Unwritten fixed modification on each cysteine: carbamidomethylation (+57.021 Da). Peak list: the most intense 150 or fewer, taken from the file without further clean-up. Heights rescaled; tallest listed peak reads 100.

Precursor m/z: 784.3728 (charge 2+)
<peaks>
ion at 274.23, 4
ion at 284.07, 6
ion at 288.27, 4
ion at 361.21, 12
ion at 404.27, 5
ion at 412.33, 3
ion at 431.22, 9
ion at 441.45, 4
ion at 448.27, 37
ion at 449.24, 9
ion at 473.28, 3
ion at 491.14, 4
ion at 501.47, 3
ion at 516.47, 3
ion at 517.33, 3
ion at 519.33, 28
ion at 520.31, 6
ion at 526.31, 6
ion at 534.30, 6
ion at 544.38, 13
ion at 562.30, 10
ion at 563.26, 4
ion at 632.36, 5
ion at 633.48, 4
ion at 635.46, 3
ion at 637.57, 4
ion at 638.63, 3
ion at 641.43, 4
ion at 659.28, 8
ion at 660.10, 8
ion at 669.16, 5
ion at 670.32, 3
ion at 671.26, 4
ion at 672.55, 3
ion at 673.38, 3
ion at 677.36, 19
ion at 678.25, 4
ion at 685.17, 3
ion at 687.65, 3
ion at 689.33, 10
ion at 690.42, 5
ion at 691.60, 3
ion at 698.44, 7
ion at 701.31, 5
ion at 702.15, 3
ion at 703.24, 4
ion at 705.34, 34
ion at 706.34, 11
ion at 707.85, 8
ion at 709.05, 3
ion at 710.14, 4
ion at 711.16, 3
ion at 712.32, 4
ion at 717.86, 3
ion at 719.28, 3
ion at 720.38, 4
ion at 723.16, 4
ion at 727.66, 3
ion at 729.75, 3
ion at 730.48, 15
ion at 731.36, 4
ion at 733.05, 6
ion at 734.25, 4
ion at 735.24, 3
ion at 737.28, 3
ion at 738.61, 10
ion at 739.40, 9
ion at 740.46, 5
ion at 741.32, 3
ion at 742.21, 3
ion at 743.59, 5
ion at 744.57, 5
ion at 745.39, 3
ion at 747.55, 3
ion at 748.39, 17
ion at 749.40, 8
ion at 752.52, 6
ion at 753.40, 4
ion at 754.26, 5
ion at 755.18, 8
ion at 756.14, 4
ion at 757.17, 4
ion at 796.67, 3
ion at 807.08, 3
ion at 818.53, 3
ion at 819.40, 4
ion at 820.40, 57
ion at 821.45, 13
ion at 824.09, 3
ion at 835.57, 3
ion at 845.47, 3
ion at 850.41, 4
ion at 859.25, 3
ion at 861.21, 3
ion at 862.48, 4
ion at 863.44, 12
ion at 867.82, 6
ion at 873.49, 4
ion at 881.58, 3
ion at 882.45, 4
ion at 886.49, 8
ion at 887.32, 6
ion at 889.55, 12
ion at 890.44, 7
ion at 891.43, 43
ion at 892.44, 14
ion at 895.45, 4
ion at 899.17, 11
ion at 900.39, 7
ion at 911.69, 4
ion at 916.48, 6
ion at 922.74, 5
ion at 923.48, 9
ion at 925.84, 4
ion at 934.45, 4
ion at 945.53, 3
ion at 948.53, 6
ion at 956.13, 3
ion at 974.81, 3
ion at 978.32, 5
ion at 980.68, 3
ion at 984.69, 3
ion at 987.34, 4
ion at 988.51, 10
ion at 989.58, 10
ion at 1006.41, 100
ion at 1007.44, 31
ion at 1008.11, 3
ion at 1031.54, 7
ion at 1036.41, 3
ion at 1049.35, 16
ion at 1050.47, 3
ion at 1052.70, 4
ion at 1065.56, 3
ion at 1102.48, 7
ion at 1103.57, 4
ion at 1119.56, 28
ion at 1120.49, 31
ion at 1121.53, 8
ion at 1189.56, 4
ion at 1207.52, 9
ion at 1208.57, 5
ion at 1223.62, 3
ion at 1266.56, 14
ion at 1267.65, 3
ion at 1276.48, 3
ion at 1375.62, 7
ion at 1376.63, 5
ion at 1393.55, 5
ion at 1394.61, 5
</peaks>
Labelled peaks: y9 1006.41, y7 820.40, y8 891.43, y4 448.27, y6 705.34, b10 1120.49, y9 isotope 1007.44, y5 519.33, y10 1119.56, b6 677.36, b7 748.39, b9 1049.35, y8 isotope 892.44, y11 1266.56, y7 isotope 821.45, b5-H2O 544.38, b8 863.44, y3 361.21, y6 isotope 706.34, b5 562.30, y9-H2O 988.51, y12-H2O²⁺ 689.33, b11 1207.52, b4-H2O or y4-NH3 431.22, b4 449.24, b6-H2O 659.28, b7 isotope 749.40, b10 isotope 1121.53, b9-H2O 1031.54, b13-H2O 1375.62, a5 534.30, y5 isotope 520.31, b3-H2O 284.07, b13 isotope 1394.61, b13 1393.55, b11 isotope 1208.57, b13-H2O isotope 1376.63, b5 isotope 563.26, b6 isotope 678.25, b11-H2O 1189.56, y11 isotope 1267.65, b9 isotope 1050.47, b8-H2O 845.47
Peptide call: ATEFLDADWASSVR
Conf.: near certain
Modified residues: none; Calculated monoisotopic mass: 1566.7314 Da; Cleavages seen: 10 of 13; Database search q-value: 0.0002; Protein: Uncharacterized protein (TCDM_10416, V5BC23); Measured neutral mass: 1566.731 Da; Order not shown by the fragments: A1-E3, S12-V13

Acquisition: The sample under study is from Trypanosoma cruzi Dm28c. Conditions of this sample: strain: Dm28c; genotype: wild type. Digestion of the proteins employed trypsin. Analysis was carried out on LTQ Orbitrap XL ETD. Fragment tolerance: 0.5 m/z.